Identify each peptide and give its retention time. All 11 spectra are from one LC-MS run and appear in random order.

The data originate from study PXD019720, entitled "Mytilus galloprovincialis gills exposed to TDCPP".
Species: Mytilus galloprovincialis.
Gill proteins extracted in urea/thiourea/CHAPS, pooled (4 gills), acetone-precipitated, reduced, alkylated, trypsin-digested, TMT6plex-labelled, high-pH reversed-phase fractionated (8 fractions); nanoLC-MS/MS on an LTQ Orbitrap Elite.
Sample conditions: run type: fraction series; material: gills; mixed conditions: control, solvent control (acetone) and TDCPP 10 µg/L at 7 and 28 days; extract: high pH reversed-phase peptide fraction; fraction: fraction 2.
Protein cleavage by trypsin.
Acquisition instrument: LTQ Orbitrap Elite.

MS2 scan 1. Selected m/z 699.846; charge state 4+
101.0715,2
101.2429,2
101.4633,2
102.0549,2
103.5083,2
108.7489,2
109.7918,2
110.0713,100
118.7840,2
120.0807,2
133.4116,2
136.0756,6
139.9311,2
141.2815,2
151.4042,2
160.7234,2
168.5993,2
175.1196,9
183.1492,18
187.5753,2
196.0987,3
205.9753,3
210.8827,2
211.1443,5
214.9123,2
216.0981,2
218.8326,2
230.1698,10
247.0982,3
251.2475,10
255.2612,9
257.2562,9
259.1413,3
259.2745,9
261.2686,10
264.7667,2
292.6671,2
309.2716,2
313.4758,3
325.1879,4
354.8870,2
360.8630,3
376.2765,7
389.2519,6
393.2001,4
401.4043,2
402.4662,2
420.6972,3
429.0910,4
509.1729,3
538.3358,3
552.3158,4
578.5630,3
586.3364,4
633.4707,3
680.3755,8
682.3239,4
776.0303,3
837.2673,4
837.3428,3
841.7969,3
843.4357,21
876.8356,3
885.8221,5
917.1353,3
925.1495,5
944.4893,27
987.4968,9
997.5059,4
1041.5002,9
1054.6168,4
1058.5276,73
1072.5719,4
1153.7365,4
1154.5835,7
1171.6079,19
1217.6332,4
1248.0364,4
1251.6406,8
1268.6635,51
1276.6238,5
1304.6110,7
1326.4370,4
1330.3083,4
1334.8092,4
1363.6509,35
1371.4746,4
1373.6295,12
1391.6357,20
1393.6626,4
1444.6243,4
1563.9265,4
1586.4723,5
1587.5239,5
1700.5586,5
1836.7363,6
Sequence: (tmt)-DREELDETSSHPLNTYQYLTR (confidence 99%)
Peak assignments: {"y1": 175.1196, "y3": 389.2519, "y4": 552.3158, "y5": 680.3755, "y6": 843.4357, "y7": 944.4893, "y8": 1058.5276, "y9": 1171.6079, "y10": 1268.6635, "b6": 987.4968, "b9": 1304.6110, "b10": 1391.6357, "y2-NH3": 259.1413, "y8-NH3": 1041.5002, "y9-NH3": 1154.5835, "y10-NH3": 1251.6406, "b10-H2O": 1373.6295, "a9": 1276.6238, "a10": 1363.6509, "int PL-CO": 183.1492, "int PL": 211.1443, "int NT": 216.0981, "int PLN": 325.1879, "imm(Q)": 101.0715, "imm(E)": 102.0549, "imm(H)": 110.0713, "imm(Y)": 136.0756, "tag ion": 230.1698}
RT (min): 109.0

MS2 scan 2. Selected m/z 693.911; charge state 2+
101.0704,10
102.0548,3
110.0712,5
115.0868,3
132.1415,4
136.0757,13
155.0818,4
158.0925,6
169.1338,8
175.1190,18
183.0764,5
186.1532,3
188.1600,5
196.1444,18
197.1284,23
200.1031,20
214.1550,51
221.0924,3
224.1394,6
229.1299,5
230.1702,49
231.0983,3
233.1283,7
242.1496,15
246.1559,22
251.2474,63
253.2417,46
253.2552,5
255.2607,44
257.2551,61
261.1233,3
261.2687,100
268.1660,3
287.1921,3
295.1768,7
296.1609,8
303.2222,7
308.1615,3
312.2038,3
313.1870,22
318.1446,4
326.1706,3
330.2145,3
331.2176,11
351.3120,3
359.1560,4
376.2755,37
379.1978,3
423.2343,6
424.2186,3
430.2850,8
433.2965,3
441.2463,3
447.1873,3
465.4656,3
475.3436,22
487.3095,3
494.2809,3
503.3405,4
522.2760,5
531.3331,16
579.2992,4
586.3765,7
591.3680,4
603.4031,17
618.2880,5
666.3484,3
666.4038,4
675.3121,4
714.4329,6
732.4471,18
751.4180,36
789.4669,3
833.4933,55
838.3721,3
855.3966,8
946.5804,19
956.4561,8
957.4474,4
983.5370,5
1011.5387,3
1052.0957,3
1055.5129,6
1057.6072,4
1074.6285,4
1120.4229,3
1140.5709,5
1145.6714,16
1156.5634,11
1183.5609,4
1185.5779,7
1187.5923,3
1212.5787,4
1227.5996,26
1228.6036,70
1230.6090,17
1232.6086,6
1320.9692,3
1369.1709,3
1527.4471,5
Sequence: QIAQITEQVK(tmt) (confidence 99%)
Peak assignments: {"y1": 376.2755, "y2": 475.3436, "y3": 603.4031, "y4": 732.4471, "y5": 833.4933, "y6": 946.5804, "y7": 1074.6285, "y8": 1145.6714, "b2": 242.1496, "b3": 313.1870, "b4": 441.2463, "b9": 1011.5387, "y3-NH3": 586.3765, "y4-H2O": 714.4329, "y7-NH3": 1057.6072, "b2-H2O": 224.1394, "b3-H2O": 295.1768, "b3-NH3": 296.1609, "b4-H2O": 423.2343, "b4-NH3": 424.2186, "a1": 101.0704, "a2": 214.1550, "int TEQ": 359.1560, "imm(E)": 102.0548, "tag ion": 230.1702}
RT (min): 84.0

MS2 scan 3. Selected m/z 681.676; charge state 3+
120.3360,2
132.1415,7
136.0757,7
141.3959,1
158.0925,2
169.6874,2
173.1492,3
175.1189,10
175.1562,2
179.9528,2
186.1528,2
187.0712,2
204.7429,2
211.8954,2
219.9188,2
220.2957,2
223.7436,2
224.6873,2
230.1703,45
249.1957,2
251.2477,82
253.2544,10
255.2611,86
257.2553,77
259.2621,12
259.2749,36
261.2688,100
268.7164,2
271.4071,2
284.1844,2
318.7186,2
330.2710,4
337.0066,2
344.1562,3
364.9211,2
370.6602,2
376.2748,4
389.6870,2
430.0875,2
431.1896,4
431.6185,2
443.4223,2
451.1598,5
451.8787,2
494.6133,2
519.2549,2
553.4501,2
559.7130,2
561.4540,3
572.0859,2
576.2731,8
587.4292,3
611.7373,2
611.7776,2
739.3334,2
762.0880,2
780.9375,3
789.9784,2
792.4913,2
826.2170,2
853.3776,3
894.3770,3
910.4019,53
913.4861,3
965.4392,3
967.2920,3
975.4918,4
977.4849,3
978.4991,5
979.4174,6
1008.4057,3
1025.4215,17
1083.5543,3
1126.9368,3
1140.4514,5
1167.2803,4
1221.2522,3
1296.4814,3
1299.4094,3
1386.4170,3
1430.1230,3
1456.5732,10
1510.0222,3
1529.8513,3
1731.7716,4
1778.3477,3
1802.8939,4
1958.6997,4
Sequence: (tmt)-K(tmt)TQSDN(deam)GNYGASGER (confidence 99%)
Peak assignments: {"y1": 175.1189, "y5": 519.2549, "y6": 576.2731, "y7": 739.3334, "y8": 853.3776, "y9": 910.4019, "y10": 1025.4215, "y11": 1140.4514, "y14": 1456.5732, "b1": 587.4292, "y1-NH3": 158.0925, "y3-NH3": 344.1562, "y4-NH3": 431.1896, "y10-NH3": 1008.4057, "imm(Y)": 136.0757, "tag ion": 230.1703}
RT (min): 41.4

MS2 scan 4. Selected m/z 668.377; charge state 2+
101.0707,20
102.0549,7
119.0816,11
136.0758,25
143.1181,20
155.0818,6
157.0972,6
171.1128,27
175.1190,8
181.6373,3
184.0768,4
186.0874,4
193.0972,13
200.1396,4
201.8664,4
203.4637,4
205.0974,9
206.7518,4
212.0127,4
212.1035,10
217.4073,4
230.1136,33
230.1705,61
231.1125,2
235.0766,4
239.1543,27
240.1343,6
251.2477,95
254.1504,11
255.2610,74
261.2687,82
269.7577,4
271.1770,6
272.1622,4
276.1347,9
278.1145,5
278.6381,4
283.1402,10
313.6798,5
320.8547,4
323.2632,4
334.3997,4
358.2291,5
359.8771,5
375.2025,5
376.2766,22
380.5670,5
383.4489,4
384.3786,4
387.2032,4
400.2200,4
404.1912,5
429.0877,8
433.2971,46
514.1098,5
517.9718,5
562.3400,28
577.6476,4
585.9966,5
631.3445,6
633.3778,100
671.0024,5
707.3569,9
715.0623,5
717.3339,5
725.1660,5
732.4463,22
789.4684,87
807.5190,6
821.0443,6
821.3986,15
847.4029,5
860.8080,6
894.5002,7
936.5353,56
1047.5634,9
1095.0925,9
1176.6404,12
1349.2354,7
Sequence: VATQFGVAEGK(tmt) (confidence 99%)
Peak assignments: {"y1": 376.2766, "y2": 433.2971, "y3": 562.3400, "y4": 633.3778, "y5": 732.4463, "y6": 789.4684, "y7": 936.5353, "b2": 171.1128, "b3": 272.1622, "b4": 400.2200, "y8-NH3": 1047.5634, "b3-H2O": 254.1504, "a2": 143.1181, "int FGVA": 375.2025, "imm(Q)": 101.0707, "imm(E)": 102.0549, "tag ion": 230.1705}
RT (min): 81.4

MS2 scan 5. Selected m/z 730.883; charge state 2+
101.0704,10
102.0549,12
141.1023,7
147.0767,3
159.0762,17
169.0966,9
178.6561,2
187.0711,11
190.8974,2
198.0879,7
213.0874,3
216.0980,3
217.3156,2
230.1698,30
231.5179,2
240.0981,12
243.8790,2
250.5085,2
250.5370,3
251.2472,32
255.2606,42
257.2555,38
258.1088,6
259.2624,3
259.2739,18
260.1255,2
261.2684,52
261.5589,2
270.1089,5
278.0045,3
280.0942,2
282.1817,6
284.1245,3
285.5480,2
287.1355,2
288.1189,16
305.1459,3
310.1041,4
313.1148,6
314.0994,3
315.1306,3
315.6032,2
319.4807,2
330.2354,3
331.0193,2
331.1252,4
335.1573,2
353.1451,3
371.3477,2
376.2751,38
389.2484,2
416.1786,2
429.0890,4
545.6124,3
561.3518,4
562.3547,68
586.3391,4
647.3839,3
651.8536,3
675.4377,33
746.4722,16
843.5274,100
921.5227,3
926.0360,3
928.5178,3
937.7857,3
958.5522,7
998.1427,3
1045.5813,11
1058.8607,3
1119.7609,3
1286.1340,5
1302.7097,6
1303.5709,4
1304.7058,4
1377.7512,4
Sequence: TGEQSDPALWK(tmt) (confidence 99%)
Peak assignments: {"y1": 376.2751, "y2": 562.3547, "y3": 675.4377, "y4": 746.4722, "y5": 843.5274, "y6": 958.5522, "y7": 1045.5813, "y9(2+)": 651.8536, "b2": 159.0762, "b3": 288.1189, "b4": 416.1786, "b3-H2O": 270.1089, "a3": 260.1255, "int PA-CO": 141.1023, "int PA": 169.0966, "int GE": 187.0711, "int QS-H2O": 198.0879, "int DP": 213.0874, "int QS": 216.0980, "int EQ-H2O": 240.0981, "int EQ": 258.1088, "int PAL": 282.1817, "int DPA": 284.1245, "int QSD-H2O": 313.1148, "int GEQ": 315.1306, "int QSD": 331.1252, "imm(Q)": 101.0704, "imm(E)": 102.0549, "tag ion": 230.1698}
RT (min): 99.1

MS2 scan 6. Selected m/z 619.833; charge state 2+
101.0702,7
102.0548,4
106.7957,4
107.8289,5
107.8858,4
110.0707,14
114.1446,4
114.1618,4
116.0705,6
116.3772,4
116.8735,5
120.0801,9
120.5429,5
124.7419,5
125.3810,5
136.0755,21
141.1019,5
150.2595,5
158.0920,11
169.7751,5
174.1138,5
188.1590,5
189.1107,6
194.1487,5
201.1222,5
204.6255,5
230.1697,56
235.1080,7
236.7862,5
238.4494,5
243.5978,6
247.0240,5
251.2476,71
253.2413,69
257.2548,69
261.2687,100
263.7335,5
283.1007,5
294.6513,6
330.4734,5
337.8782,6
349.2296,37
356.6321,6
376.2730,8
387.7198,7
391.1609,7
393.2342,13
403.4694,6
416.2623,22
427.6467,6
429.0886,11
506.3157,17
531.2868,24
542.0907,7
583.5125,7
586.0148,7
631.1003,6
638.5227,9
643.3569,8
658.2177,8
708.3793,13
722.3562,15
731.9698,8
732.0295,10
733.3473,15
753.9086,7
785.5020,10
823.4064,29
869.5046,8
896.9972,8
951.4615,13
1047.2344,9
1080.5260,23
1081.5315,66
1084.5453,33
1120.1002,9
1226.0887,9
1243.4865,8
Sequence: (tmt)-YISN(deam)DQIR (confidence 98%)
Peak assignments: {"y3": 416.2623, "y4": 531.2868, "y6": 733.3473, "b1": 393.2342, "b2": 506.3157, "b4": 708.3793, "b5": 823.4064, "b6": 951.4615, "y1-NH3": 158.0920, "imm(Q)": 101.0702, "imm(Y)": 136.0755, "tag ion": 230.1697}
RT (min): 88.3

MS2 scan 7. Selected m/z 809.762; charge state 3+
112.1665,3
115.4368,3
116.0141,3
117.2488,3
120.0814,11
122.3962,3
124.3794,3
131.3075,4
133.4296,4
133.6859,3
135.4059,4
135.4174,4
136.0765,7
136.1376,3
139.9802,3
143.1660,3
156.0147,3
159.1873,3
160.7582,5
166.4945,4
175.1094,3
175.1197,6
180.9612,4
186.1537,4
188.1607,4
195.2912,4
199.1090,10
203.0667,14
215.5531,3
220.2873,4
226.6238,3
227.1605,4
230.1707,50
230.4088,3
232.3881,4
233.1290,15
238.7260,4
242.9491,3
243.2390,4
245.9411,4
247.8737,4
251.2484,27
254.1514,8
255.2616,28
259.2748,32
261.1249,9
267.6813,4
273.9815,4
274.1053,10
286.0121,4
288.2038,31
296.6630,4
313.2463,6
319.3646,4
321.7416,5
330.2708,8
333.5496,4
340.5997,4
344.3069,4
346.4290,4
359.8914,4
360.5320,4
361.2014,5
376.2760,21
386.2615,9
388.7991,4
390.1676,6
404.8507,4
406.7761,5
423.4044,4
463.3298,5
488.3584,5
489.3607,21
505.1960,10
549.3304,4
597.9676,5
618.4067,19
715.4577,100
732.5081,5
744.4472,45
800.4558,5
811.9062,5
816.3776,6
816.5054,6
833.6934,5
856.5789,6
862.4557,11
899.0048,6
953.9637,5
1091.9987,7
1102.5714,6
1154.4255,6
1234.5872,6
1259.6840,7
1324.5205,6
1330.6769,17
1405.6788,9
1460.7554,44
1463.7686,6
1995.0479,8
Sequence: SDAIK(tmt)PYEDFDTTPEIK(tmt) (confidence 99%)
Peak assignments: {"y1": 376.2760, "y2": 489.3607, "y3": 618.4067, "y4": 715.4577, "y5": 816.5054, "b2": 203.0667, "b3": 274.1053, "b5": 744.4472, "int PYE": 390.1676, "int PYED": 505.1960, "imm(F)": 120.0814, "imm(Y)": 136.0765, "tag ion": 230.1707}
RT (min): 131.5

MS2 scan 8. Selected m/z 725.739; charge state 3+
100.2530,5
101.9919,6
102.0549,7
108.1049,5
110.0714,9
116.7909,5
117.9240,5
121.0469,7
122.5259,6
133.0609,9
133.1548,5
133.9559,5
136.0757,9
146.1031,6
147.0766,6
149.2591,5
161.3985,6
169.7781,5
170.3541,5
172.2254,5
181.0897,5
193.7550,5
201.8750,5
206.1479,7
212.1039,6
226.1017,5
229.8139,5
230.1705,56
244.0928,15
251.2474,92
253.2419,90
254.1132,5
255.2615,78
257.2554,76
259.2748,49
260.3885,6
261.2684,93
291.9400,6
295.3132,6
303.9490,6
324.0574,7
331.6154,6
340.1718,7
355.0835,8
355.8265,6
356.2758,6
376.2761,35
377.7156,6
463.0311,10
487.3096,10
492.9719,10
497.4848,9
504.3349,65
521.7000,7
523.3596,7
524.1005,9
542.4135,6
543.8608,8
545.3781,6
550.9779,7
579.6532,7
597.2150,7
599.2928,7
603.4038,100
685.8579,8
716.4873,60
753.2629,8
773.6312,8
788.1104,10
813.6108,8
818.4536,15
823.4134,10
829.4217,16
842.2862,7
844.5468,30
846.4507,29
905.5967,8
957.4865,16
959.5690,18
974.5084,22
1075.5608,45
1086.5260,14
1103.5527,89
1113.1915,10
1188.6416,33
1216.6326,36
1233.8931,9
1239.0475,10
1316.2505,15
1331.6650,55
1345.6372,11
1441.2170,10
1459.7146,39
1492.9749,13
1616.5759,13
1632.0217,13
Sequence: (tmt)-RTETEQELN(deam)QIVQK(tmt) (confidence 99%)
Peak assignments: {"y1": 376.2761, "y2": 504.3349, "y3": 603.4038, "y4": 716.4873, "y5": 844.5468, "y6": 959.5690, "b5": 846.4507, "b6": 974.5084, "b7": 1103.5527, "b8": 1216.6326, "b9": 1331.6650, "b10": 1459.7146, "b5-NH3": 829.4217, "b6-NH3": 957.4865, "b7-NH3": 1086.5260, "a5": 818.4536, "a7": 1075.5608, "a8": 1188.6416, "imm(E)": 102.0549, "tag ion": 230.1705}
RT (min): 83.1

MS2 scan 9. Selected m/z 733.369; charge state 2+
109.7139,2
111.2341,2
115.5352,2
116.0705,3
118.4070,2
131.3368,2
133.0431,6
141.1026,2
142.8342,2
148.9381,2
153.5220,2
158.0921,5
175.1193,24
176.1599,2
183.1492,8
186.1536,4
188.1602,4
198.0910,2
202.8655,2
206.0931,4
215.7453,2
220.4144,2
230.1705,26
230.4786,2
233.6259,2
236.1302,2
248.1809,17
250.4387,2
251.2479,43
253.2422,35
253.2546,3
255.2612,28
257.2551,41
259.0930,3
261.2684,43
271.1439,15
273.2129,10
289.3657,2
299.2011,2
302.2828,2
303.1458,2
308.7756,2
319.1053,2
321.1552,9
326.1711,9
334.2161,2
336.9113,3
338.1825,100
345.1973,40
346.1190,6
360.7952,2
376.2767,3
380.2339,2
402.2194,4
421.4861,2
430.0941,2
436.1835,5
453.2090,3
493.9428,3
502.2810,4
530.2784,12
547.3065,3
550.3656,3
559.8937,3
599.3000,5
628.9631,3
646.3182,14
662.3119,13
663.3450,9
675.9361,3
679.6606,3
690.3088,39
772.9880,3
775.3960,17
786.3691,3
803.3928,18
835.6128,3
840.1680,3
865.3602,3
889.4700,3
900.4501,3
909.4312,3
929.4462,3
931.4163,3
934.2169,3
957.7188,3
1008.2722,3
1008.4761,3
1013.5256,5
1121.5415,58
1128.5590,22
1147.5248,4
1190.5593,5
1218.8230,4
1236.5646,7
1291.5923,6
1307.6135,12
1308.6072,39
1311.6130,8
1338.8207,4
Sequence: (tmt)-N(deam)GQC(cam)IPIDYR (confidence 99%)
Peak assignments: {"y1": 175.1193, "y2": 338.1825, "y3": 453.2090, "y5": 663.3450, "y9": 1121.5415, "b1": 345.1973, "b2": 402.2194, "b3": 530.2784, "b4": 690.3088, "b5": 803.3928, "b6": 900.4501, "b7": 1013.5256, "b8": 1128.5590, "y1-NH3": 158.0921, "y2-NH3": 321.1552, "y3-NH3": 436.1835, "y5-NH3": 646.3182, "b5-NH3": 786.3691, "a3": 502.2810, "a4": 662.3119, "a5": 775.3960, "int PID": 326.1711, "int GQC(cam)": 346.1190, "imm(C(cam))": 133.0431, "tag ion": 230.1705}
RT (min): 106.7

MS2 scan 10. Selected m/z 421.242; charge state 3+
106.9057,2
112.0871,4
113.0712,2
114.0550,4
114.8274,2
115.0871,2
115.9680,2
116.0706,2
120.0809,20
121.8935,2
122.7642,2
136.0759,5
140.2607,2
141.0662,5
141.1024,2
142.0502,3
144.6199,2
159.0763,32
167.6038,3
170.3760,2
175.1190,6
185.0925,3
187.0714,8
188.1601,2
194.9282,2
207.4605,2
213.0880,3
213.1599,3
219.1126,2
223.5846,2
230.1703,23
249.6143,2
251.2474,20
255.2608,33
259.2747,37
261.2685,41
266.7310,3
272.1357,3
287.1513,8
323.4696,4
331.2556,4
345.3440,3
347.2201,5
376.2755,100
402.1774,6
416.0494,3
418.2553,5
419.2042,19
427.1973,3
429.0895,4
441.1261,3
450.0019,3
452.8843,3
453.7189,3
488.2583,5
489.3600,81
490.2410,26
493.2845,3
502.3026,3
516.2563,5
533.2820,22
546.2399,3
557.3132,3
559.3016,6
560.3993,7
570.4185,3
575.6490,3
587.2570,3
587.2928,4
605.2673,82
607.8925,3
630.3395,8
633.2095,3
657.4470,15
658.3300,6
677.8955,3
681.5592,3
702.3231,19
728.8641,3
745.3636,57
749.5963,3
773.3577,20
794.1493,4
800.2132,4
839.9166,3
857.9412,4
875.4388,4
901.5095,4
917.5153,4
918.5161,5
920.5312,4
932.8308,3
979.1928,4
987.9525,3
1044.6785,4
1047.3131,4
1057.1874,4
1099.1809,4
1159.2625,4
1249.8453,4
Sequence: DAFRDPALK(tmt) (confidence 99%)
Peak assignments: {"y1": 376.2755, "y2": 489.3600, "y3": 560.3993, "y4": 657.4470, "b2": 187.0714, "b4": 490.2410, "b5": 605.2673, "b6": 702.3231, "b7": 773.3577, "b5-H2O": 587.2570, "a2": 159.0763, "a7": 745.3636, "int DP-CO": 185.0925, "int DP": 213.0880, "int AF": 219.1126, "int RD": 272.1357, "int FRD": 419.2042, "int FRDP": 516.2563, "imm(R-NH3)": 112.0871, "imm(F)": 120.0809, "tag ion": 230.1703}
RT (min): 78.5

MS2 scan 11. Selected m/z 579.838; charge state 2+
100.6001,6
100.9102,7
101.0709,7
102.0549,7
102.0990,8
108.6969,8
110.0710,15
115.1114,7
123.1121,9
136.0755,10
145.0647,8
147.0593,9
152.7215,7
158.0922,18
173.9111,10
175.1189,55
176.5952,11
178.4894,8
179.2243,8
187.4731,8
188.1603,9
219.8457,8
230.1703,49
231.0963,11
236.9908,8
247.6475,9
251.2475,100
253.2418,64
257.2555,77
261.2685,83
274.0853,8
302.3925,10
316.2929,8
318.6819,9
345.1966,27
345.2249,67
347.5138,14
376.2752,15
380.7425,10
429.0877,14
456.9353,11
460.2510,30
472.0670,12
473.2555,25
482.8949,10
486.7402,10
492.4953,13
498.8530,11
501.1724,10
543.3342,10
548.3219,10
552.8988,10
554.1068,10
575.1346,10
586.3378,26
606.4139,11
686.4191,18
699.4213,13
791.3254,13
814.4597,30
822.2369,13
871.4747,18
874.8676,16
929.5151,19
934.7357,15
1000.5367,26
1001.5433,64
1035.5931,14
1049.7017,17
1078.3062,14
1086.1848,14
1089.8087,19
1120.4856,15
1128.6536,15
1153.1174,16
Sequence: (tmt)-DQILN(deam)GIR (confidence 99%)
Peak assignments: {"y1": 175.1189, "y3": 345.2249, "y4": 460.2510, "y6": 686.4191, "b1": 345.1966, "b2": 473.2555, "b3": 586.3378, "b4": 699.4213, "b6": 871.4747, "y1-NH3": 158.0922, "imm(Q)": 101.0709, "tag ion": 230.1703}
RT (min): 97.6